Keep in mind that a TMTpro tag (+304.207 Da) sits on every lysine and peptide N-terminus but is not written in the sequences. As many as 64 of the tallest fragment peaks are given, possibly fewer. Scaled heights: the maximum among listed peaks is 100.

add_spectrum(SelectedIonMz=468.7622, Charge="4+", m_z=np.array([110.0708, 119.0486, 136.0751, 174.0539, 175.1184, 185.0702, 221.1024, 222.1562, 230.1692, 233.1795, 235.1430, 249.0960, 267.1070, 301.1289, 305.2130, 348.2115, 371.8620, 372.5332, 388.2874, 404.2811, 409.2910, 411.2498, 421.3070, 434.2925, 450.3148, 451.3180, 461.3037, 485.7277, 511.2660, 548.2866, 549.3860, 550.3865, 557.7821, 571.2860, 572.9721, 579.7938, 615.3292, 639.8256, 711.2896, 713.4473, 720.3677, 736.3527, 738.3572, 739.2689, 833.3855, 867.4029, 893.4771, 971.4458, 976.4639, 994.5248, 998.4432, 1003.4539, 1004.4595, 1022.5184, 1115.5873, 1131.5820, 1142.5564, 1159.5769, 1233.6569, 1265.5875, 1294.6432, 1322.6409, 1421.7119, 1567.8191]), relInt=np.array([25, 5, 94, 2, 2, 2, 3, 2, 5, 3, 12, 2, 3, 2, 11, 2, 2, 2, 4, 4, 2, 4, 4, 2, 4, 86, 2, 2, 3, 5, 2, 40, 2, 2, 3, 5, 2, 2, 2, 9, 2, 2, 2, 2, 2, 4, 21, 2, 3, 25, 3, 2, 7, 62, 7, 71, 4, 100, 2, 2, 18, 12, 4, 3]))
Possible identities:
1. VW[+31.9898]RDEHYVK | 85%
2. other | 15%
Modified residues: dioxidation on W2
Molecular formula: C73[13C]14H132N18[15N]4O23
Monoisotopic mass: 1871.0187 Da
Intensity explained: 82%
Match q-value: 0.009
Neutral mass: 1871.020 Da
Order not shown by the fragments: W2-D4
Fragment assignments:
110.07 → imm(H)
136.08 → imm(Y)
249.10 → internal EH-H2O
267.11 → internal EH
301.13 → internal HY
305.21 → cleaved tag
404.28 → b1
434.29 → y1-NH3
451.32 → y1
550.39 → y2
571.29 → b6-H2O++
713.45 → y3
893.48 → b4
994.52 → a5
1022.52 → b5
1131.58 → a6
1142.56 → b6-NH3
1159.58 → b6
1233.66 → y7-NH3
1294.64 → a7
1322.64 → b7
1421.71 → b8

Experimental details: Organism(s): Mus musculus. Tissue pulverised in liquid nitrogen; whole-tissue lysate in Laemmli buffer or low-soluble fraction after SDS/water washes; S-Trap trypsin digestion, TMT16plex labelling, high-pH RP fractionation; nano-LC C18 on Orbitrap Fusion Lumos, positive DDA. The peptides come from proteins digested with trypsin. Measured on Orbitrap Fusion Lumos.